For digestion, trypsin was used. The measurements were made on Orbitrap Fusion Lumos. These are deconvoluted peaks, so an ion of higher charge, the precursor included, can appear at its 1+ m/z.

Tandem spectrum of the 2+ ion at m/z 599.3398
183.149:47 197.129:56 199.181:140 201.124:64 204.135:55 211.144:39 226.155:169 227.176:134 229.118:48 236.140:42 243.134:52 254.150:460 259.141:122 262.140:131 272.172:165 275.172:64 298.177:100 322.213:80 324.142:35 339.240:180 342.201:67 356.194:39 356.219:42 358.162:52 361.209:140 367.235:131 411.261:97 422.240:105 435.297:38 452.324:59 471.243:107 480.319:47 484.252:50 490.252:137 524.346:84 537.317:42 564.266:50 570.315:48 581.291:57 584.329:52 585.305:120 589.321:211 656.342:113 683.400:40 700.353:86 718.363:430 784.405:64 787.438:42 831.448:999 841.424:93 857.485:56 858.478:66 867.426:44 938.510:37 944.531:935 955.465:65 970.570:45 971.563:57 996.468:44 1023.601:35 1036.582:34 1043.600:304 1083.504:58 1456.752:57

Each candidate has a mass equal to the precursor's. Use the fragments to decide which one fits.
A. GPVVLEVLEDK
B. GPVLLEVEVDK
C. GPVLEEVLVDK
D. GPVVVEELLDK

Answer: B
Matches among the b and y ions: 4 for A, 11 for B, 7 for C and 4 for D.

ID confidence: 99%
Peaks accounted for: 197.129 (internal-PV), 199.181 (internal-LL-CO), 201.124 (internal-EV-CO), 226.155 (a3+), 227.176 (internal-LL), 229.118 (internal-EV), 236.140 (b3-H2O+), 243.134 (internal-LE), 254.150 (b3+), 262.140 (y2+), 339.240 (a4+), 342.201 (internal-LEV), 356.219 (internal-LLE), 358.162 (internal-EVE), 361.209 (y3+), 367.235 (b4+), 452.324 (a5+), 471.243 (internal-LEVE), 480.319 (b5+), 490.252 (y4+), 589.321 (y5+), 700.353 (y6-H2O+), 718.363 (y6+), 831.448 (y7+), 944.531 (y8+), 1043.600 (y9+)